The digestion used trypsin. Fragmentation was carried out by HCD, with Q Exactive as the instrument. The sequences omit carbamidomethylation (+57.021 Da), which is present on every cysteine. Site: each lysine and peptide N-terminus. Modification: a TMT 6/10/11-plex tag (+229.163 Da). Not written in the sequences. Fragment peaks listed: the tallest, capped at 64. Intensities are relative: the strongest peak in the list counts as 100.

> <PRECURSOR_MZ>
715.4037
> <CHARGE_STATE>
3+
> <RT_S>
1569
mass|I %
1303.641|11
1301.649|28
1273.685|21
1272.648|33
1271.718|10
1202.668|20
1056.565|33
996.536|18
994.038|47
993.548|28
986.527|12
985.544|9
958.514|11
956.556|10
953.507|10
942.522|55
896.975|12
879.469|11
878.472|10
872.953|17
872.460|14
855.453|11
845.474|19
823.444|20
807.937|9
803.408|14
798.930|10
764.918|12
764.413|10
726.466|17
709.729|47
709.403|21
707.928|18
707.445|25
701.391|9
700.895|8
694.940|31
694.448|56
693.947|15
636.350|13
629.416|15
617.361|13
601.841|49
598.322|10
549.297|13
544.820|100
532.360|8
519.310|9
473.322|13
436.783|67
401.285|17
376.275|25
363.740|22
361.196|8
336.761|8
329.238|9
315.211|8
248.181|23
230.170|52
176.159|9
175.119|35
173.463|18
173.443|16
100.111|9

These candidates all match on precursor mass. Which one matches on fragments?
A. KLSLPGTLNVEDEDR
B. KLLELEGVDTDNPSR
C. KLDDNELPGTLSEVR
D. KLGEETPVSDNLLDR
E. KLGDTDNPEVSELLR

E, which is KLGDTDNPEVSELLR.

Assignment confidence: almost certain, 99%
Assigned peaks:
  175.119 y1
  230.170 whole tag
  401.285 y3
  436.783 b4^2+
  544.820 b6^2+
  601.841 b7^2+
  617.361 y5
  709.403 p-H2O^3+
  709.729 p-NH3^3+
  798.930 b11-H2O^2+
  807.937 b11^2+
  845.474 y7
  872.460 b12^2+
  942.522 y8
  985.544 b14^2+
  1056.565 y9
  1202.668 b7
  1272.648 y11